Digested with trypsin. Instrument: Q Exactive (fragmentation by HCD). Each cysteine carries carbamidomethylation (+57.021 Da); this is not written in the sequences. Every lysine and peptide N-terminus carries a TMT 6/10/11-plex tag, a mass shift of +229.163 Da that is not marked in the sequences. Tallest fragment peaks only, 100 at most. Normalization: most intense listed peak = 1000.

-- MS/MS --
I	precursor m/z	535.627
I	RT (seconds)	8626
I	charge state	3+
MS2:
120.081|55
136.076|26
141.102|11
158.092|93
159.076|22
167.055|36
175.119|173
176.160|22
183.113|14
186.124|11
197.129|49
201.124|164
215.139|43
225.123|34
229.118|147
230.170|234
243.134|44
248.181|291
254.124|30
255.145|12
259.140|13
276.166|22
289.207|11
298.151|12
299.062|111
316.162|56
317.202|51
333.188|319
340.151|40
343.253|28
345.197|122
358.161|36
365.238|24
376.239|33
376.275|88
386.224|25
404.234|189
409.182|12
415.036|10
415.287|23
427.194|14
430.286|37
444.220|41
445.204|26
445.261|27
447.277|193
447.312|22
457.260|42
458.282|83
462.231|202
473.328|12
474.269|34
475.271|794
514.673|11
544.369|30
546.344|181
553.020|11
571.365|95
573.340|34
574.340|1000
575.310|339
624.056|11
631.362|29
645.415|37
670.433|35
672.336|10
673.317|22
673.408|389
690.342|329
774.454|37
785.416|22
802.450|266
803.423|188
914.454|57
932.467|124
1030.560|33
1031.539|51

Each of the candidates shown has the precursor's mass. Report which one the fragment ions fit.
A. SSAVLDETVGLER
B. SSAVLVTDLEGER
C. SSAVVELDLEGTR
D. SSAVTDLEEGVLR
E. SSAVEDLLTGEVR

C, namely SSAVVELDLEGTR.

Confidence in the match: confident, 99%
Interpreted peaks:
y1-17 158.092
int SA 159.076
y1 175.119
int VE-28 201.124
int EL-28 215.139
int EL-18 225.123
int VE 229.118
tag ion 230.170
int EL 243.134
y2-17 259.140
y2 276.166
a1 289.207
y3-17 316.162
b1 317.202
y3 333.188
int ELD-18 340.151
int ELD 358.161
a2 376.239
b2-18 386.224
b2 404.234
y4-18 444.220
y4-17 445.204
a3 447.277
b3-18 457.260
y4 462.231
b3 475.271
a4 546.344
b4 574.340
y5 575.310
a5 645.415
y6-18 672.336
y6-17 673.317
b5 673.408
y6 690.342
a6 774.454
y7-18 785.416
b6 802.450
y7 803.423
y8-18 914.454
y8 932.467
b8 1030.560
y9 1031.539